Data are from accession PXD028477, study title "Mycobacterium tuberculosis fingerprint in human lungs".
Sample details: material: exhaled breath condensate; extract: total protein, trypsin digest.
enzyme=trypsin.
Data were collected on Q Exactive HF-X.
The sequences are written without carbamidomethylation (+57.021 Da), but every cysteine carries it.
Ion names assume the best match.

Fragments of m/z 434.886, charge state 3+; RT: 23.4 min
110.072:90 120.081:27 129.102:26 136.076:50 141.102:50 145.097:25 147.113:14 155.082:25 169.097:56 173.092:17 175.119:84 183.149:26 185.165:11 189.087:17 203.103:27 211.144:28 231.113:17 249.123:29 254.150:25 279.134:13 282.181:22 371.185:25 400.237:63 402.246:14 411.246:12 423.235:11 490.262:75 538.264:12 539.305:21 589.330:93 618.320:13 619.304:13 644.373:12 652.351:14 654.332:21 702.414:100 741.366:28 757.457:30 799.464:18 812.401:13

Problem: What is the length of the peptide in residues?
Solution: Its length is 12 residues.

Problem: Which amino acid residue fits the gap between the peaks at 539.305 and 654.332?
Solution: Gap: 115.027 | Match: asparagine (N) with deamidation | Residue mass: 115.027

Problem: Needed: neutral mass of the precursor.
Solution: 1301.636 Da, i.e. (m/z − 1.00728) × 3.

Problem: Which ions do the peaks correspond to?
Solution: 110.072 is imm H, 120.081 is imm F, 175.119 is y(1), 249.123 is a(2), 371.185 is y(7)++, 411.246 is y(3), 539.305 is y(5), 654.332 is y(6), 741.366 is y(7), 812.401 is y(8)

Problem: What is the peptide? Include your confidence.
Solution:
  EFLTASN(+0.98)GAVHR: 0.99

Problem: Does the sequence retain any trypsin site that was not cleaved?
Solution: None.

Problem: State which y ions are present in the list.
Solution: y1, y3, y5, y6, y7 and y8.

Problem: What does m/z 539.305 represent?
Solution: m/z 539.305 represents y(5), namely the last 5 residues (GAVHR), charge 1+.

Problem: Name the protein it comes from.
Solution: Probable cysteine desulfurase (csd, P9WQ69, Mycobacterium tuberculosis), residues 51 to 62.